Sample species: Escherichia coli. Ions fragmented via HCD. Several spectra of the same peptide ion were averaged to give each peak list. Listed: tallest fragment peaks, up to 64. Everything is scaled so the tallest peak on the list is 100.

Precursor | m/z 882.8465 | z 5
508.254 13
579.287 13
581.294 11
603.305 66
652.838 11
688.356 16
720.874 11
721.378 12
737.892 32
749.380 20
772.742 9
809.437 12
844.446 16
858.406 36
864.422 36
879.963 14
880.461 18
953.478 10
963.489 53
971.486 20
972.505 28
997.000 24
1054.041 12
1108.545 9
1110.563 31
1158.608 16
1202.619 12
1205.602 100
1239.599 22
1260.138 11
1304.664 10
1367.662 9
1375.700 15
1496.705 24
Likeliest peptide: GEIHAAGLDVFEQEPLSVDSPLLSM(ox)ANVVAVPHIGSATHETR
Match confidence: very high, 99%
Also possible: none found
Modifications: oxidation on M25
Theoretical neutral mass: 4409.1962 Da
Residues whose order the peaks leave open: G1-A5, G7-D9, P15-S20, P21-L23, N27-V28, G35-R42
Fragment ions: b(5) = 508.254; b(6) = 579.287; y(11)(2+) = 603.305; y(12)(2+) = 652.838; y(13)(2+) = 688.356; y(14)(2+) = 737.892; y(22)(3+) = 772.742; y(16)(2+) = 844.446; y(8) = 858.406; b(9) = 864.422; y(17)(2+) = 879.963; y(17)(2+)+i = 880.461; y(18)(2+) = 953.478; b(10) = 963.489; y(9) = 971.486; y(19)(2+) = 997.000; y(10) = 1108.545; b(11) = 1110.563; y(22)(2+) = 1158.608; y(11) = 1205.602; b(12) = 1239.599; y(12) = 1304.664; b(13) = 1367.662; y(13) = 1375.700; b(14) = 1496.705